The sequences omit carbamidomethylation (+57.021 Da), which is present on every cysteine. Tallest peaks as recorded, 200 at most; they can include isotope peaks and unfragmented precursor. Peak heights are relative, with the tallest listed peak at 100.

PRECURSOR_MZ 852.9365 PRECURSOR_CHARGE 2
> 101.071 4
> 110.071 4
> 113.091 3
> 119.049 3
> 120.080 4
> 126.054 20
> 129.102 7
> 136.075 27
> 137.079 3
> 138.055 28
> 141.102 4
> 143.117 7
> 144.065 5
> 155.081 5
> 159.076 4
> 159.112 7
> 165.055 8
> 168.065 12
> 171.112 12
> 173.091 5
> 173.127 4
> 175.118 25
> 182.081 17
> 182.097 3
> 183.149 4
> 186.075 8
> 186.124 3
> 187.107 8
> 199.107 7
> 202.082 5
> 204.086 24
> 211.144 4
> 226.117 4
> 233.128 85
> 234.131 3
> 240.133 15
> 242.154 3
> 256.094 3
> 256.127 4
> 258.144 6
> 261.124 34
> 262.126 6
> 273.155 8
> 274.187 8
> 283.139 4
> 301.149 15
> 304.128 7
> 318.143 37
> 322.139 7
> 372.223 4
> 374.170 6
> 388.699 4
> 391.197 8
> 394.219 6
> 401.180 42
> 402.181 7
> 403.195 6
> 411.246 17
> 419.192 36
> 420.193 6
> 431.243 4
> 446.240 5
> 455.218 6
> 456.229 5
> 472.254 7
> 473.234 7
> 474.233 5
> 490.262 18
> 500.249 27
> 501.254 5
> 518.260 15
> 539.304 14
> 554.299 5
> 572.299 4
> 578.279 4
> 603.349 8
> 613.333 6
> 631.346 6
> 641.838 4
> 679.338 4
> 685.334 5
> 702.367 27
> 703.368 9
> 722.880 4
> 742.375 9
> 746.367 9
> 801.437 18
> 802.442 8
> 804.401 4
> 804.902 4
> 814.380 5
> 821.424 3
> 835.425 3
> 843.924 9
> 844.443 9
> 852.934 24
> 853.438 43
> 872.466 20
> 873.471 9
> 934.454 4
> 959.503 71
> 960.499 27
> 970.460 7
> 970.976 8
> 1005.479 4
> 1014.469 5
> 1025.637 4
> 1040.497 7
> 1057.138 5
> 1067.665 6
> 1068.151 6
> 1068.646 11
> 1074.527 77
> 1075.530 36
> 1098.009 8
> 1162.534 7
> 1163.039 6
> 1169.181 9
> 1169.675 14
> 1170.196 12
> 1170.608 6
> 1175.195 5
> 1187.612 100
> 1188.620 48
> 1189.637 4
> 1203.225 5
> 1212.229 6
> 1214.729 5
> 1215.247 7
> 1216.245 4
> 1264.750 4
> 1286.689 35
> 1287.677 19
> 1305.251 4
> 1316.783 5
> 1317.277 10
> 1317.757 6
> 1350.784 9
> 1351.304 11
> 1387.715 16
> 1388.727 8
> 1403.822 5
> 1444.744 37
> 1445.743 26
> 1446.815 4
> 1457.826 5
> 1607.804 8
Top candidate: PYGTVLDSAVYQHVR, confident, 99%
Formula: C77H117N21O23
Calculated mass: 1703.8631 Da
Matched intensity: 68%
Stretches of unproven order: none
Assigned peaks:
* 101.071 = imm. Q
* 110.071 = imm. H
* 136.075 = imm. Y
* 137.079 = imm. Y isotope
* 143.117 = internal AV-CO
* 159.076 = internal GT
* 171.112 = internal AV
* 175.118 = y1
* 233.128 = a2
* 234.131 = a2 isotope
* 240.133 = internal GTV-H2O
* 258.144 = internal GTV
* 261.124 = b2
* 262.126 = b2 isotope
* 274.187 = y2
* 304.128 = internal YGT-H2O
* 318.143 = b3
* 322.139 = internal YGT
* 391.197 = a4
* 394.219 = y3-NH3
* 401.180 = b4-H2O
* 402.181 = b4-H2O isotope
* 411.246 = y3
* 419.192 = b4
* 420.193 = b4 isotope
* 490.262 = a5
* 500.249 = b5-H2O
* 501.254 = b5-H2O isotope
* 518.260 = b5
* 539.304 = y4
* 603.349 = a6
* 613.333 = b6-H2O
* 631.346 = b6
* 685.334 = y5-NH3
* 702.367 = y5
* 703.368 = y5 isotope
* 722.880 = y13 2+
* 746.367 = b7
* 801.437 = y6
* 802.442 = y6 isotope
* 804.401 = y14 2+
* 804.902 = y14 2+ isotope
* 843.924 = prec-H2O 2+
* 852.934 = prec 2+
* 853.438 = prec 2+ isotope
* 872.466 = y7
* 873.471 = y7 isotope
* 959.503 = y8
* 960.499 = y8 isotope
* 1074.527 = y9
* 1075.530 = y9 isotope
* 1187.612 = y10
* 1188.620 = y10 isotope
* 1189.637 = y10 2nd isotope
* 1286.689 = y11
* 1287.677 = y11 isotope
* 1387.715 = y12
* 1388.727 = y12 isotope
* 1444.744 = y13
* 1445.743 = y13 isotope
* 1607.804 = y14

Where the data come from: The study's record names Mus musculus and Rattus norvegicus. The study characterises the subunit composition and interactomes of native TRPC channel complexes in rodent brain by affinity purification of solubilised plasma membrane fractions with TRPC isoform-specific antibodies, followed by LC-MS/MS. Purifications from rat and mouse brain use different detergents, and purifications from TRPC knockout mouse brains serve as specificity controls. Brain plasma membrane-enriched fractions solubilised in ComplexioLyte CL-47 or CL-91; anti-TRPC antibody affinity purification on Dynabeads; SDS-PAGE, lanes split at 50 kDa, in-gel tryptic digest; nanoLC C18, positive-mode DDA on LTQ Orbitrap XL or Q Exactive HF-X. The sample: material: brain plasma membrane-enriched fraction; genotype: TRPC1 knockout; treatment: affinity purification with anti-TRPC1 antibodies (1A+1B); extract: solubilised in ComplexioLyte CL-91. The digesting enzyme was trypsin.